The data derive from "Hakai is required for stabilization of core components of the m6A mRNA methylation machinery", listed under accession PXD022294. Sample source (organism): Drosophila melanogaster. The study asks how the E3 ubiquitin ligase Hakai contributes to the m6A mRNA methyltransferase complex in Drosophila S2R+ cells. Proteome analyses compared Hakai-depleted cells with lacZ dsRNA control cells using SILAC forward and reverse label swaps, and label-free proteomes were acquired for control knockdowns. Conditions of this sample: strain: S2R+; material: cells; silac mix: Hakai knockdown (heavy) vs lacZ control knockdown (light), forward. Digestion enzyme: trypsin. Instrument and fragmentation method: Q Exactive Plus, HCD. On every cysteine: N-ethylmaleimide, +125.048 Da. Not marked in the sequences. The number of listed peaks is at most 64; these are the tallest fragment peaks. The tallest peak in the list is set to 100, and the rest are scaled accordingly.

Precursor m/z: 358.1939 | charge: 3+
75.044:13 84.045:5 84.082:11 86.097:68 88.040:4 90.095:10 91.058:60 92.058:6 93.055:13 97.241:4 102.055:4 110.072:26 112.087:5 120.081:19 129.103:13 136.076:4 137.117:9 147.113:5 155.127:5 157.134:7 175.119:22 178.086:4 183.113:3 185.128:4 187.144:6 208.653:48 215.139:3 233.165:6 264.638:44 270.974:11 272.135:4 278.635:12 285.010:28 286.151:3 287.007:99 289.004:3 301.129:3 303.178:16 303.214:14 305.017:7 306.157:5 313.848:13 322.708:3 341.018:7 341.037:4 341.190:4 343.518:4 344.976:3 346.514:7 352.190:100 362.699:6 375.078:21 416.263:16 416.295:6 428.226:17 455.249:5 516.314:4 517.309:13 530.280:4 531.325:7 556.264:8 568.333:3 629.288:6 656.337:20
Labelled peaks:
175.119	y1
303.178	y2
416.263	y3
517.309	y4
272.135	b2
556.264	b4
278.635	b4^2
286.151	y2-NH3
88.040	a1
352.190	precursor-H2O^3
84.045	imm. Q-NH3
86.097	imm. L/I
110.072	imm. H
112.087	imm. R-NH3
120.081	imm. F
Shortlist:
1. DRFHTLQR (prob. 0.99)
Formula: C46H73N17O13
Share of listed intensity explained: 35%
Bonds covered: 5 of 7
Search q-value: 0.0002
Taxon: Drosophila melanogaster
Neutral mass: 1071.560 Da
Residues whose order the peaks leave open: D1-R2, F3-H4